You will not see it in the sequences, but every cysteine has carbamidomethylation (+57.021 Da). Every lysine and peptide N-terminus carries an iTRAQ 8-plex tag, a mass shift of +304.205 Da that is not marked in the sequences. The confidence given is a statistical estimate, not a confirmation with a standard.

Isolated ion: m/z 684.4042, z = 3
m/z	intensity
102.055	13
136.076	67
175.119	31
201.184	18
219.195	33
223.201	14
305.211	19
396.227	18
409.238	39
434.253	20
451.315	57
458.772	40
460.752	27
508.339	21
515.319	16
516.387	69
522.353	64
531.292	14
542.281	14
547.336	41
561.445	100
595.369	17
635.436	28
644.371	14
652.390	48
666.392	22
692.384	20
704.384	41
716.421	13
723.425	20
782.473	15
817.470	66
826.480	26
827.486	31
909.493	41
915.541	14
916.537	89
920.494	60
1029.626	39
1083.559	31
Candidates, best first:
1. NGEVLVILGEAGSGK, 99%
Modified residues: only the fixed ones; Elemental formula: C76[13C]14H155N23[15N]2O28; Theoretical neutral mass: 2050.1884 Da; Mass error: +1.2 ppm; Intensity explained: 34%; Bonds covered: 10 of 14; Protein match: ABC transporter domain-containing protein (PTTT1_LOCUS23513, A0A8J9T3L7); Protein positions: 1226-1240; Organism: Phaeodactylum tricornutum
Identified fragments:
  102.055 imm(E)
  305.211 tag ion
  451.315 y1
  508.339 y2
  595.369 y3
  652.390 y4
  704.384 b4
  723.425 y5
  817.470 b5
  909.493 y7
  916.537 b6
  1029.626 b7

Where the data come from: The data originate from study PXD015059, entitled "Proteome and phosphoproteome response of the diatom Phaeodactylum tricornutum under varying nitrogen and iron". The sample material stems from Phaeodactylum tricornutum. Experimental condition: material: cells. The proteins were cleaved with trypsin. Instrument | LTQ Orbitrap Velos.